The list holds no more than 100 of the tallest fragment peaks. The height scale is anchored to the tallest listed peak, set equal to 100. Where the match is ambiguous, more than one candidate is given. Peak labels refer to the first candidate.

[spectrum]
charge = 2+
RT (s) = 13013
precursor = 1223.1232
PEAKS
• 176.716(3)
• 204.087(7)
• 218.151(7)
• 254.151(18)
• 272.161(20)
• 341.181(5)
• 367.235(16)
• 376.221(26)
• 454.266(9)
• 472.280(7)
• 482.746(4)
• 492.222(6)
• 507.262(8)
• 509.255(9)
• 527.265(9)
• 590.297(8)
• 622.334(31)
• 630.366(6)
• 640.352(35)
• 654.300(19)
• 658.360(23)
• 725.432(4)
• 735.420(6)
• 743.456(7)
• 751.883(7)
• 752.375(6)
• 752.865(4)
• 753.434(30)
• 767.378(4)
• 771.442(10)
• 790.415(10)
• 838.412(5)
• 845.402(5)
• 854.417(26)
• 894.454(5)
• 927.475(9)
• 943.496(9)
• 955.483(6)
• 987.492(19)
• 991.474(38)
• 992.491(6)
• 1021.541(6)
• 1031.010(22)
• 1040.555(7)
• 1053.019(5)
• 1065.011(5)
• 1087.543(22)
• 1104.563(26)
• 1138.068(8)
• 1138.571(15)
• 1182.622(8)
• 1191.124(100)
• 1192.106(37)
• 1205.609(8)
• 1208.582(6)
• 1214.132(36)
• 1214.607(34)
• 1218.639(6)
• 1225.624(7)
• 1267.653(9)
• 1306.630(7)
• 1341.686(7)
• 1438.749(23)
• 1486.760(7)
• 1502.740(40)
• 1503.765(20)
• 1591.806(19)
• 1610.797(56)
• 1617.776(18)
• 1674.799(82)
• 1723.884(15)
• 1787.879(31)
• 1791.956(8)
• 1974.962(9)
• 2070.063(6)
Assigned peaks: 218.151 y2 +AK; 376.221 y4 +SA; 507.262 y5 +M; 654.300 y6 +M(ox); 767.378 y7 +I; 854.417 y8 +S; 991.474 y9 +H; 1104.563 y10 +L; 1502.740 y14; 751.883 y14++; 1617.776 y15 +D; 1674.799 y16 +G; 1787.879 y17 +I; 894.454 y17++; 987.492 y18++ +W; 1031.010 y19++ +S; 1087.543 y20++ +L; 1138.068 y21++ +T; 272.161 b3 +GLT; 472.280 b5 +LS; 658.360 b6 +W; 771.442 b7 +I; 943.496 b9 +GD; 1341.686 b13; 1591.806 b15 +LH; 1791.956 b17 +SI; 590.297 y6-CH4SO; 790.415 y8-CH4SO; 927.475 y9-CH4SO; 1040.555 y10-CH4SO; 1438.749 y14-CH4SO; 1610.797 y16-CH4SO; 1723.884 y17-CH4SO; 955.483 y18-CH4SO++; 254.151 b3-H2O; 367.235 b4-H2O; 454.266 b5-H2O; 640.352 b6-H2O; 753.434 b7-H2O; 630.366 a6; 1191.124 p-CH4SO++; 1214.132 p-H2O++; 1214.607 p-NH3++; 1138.571 y21++ isotope
Top candidate: GLTLSWIGDGNNILHSIM(ox)MSAAK
Chance of being right: 0.95
Mods: oxidation on M18
Chemical formula: C106H173N29O33S2
Share of listed intensity explained: 78%
Cleavages seen: 16 of 22
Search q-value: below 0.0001
Neutral mass: 2444.232 Da
Order not shown by the fragments: G1-L2, G10-I13, S20-A21, A22-K23

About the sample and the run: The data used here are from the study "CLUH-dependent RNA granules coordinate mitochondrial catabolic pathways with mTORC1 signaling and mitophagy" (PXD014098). The sample under study is from Mus musculus. The study asks how the mRNA-binding protein CLUH organises mitochondrial metabolism in liver cells in response to nutrients. Label-free proteomics compared primary hepatocytes from liver-specific Cluh knockout mice and wild-type littermates, under basal glucose-rich medium and after 2 h of HBSS starvation. Conditions of this sample: material: primary hepatocytes; genotype: liver-specific Cluh knockout. Proteolytic enzyme: trypsin. Instrument: Q Exactive; fragmentation: HCD.